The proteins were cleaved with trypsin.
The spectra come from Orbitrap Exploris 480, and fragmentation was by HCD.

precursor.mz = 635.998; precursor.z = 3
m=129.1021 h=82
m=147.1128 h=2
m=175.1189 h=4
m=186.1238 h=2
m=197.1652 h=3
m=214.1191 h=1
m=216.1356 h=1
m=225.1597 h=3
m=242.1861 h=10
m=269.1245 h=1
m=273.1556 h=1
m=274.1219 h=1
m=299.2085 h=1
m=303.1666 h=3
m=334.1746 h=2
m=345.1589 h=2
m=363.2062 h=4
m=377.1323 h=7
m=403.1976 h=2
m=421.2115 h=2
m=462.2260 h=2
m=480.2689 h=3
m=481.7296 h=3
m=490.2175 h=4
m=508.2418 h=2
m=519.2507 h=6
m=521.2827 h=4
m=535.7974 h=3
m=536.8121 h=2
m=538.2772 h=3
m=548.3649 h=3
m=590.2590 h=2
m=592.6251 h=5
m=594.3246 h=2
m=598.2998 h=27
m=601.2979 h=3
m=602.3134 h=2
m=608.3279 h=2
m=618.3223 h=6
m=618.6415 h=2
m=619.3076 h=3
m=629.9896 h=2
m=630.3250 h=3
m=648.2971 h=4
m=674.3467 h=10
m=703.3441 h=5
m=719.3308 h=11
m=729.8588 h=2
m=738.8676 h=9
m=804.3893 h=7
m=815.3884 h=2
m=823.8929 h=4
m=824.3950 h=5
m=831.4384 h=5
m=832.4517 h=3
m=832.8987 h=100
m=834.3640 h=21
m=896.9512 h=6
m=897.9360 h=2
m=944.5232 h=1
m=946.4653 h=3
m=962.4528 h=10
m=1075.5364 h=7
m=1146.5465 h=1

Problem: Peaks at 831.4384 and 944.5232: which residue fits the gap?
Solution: The gap is 113.0848, which matches leucine or isoleucine (L/I), residue mass 113.0841.

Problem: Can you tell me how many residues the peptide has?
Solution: Peptide length = 17 residues.

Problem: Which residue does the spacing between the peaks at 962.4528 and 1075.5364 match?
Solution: Gap 113.0836: leucine or isoleucine (L/I), residue mass 113.0841.

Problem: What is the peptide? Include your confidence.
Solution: LKGMESGKLKDAESQER (0.99)

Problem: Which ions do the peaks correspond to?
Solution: y(15)(2+) at 832.8987; y(16)(3+) at 598.2998; y(7) at 834.3640; y(6) at 719.3308; b(2) at 242.1861; y(8) at 962.4528; y(12)(2+) at 674.3467; y(13)(2+) at 738.8676; y(14)(2+) at 804.3893; y(9) at 1075.5364; y(16)(2+) at 896.9512; y(4) at 519.2507; y(15)-18(2+) M+1 at 824.3950; b(8) at 831.4384; b(7) at 703.3441; y(15)-18(2+) at 823.8929; y(1) at 175.1189; y(5) at 648.2971; y(8)(2+) at 481.7296; precursor-17(3+) at 630.3250; b(2)-17 at 225.1597; y(9)(2+) at 538.2772; b(10)(2+) at 536.8121; y(13)-18(2+) at 729.8588; y(10)(2+) at 602.3134; precursor-18(3+) at 629.9896; internal KG at 186.1238; b(11)(2+) at 594.3246; internal SGK at 273.1556; b(3) at 299.2085; b(9) at 944.5232